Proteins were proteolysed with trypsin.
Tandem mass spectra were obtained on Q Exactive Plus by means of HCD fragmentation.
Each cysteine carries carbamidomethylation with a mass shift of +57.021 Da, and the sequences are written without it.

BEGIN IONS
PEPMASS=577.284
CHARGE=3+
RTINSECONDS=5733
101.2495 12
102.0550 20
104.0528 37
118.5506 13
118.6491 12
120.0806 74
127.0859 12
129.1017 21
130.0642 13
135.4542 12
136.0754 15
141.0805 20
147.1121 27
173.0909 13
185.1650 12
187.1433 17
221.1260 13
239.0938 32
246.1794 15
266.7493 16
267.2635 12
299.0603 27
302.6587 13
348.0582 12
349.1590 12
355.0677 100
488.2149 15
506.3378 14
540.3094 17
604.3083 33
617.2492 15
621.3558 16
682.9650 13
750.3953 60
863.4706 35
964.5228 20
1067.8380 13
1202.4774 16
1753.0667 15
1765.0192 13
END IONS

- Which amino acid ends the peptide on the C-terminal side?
  The residue is lysine (K).

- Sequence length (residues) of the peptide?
  A total of 15 residues.

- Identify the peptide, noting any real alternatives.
  EATFGEMTLEDFLVK (very high)

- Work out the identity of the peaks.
  y1	147.1121
y2	246.1794
y4	506.3378
y5	621.3558
y6	750.3953
y7	863.4706
y8	964.5228
y1-H2O	129.1017
b5-H2O	488.2149
b6-H2O	617.2492
a1	102.0550
a2	173.0909
immonium M	104.0528
immonium F	120.0806

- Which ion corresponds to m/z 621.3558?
  m/z 621.3558 represents y5, namely the last 5 residues (DFLVK), charge 1+.

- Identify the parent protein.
  BZIP domain-containing protein (AXG93_2964s1070, A0A176VIX9), residues 299 to 313.

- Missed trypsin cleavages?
  Count: 0.